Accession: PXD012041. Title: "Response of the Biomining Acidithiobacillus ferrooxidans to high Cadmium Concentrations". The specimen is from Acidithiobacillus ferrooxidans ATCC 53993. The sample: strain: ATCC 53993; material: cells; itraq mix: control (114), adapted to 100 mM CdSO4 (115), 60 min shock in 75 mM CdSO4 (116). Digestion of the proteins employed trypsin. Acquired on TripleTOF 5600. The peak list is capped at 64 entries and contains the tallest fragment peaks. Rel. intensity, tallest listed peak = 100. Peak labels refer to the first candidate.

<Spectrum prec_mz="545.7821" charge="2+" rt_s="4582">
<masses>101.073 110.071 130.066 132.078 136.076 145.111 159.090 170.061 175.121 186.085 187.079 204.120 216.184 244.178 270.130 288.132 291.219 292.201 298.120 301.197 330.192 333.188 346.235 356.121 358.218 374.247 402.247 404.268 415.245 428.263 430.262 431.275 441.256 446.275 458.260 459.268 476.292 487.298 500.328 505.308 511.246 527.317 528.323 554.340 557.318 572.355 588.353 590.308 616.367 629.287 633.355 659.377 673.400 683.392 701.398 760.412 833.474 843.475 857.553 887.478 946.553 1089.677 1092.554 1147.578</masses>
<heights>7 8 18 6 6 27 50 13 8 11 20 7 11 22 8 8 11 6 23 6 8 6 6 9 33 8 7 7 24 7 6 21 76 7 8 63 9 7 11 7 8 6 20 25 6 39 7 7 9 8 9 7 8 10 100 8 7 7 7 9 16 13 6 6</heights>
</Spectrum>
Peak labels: 244.18 [b1], 358.22 [b2], 459.27 [b3], 572.36 [b4], 701.40 [b5], 887.48 [b6], 441.26 [b3-H2O], 554.34 [b4-H2O], 683.39 [b5-H2O], 216.18 [a1], 431.28 [a3], 673.40 [a5], 159.09 [immonium W], 145.11 [tag ion]
Hits:
1. (+144.10)-VNTLEWQG | 99%
Modifications: an iTRAQ 4-plex tag on the N-terminus
Formula: C46[13C]3H75N12[15N]O15
Error: -7.3 ppm
Bonds covered: 6 of 7
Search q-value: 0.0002
Protein match: Threonine--tRNA ligase (thrS, B5EN57)
Species: Acidithiobacillus ferrooxidans
Precursor neutral mass: 1089.550 Da
Order taken from the database: Q7-G8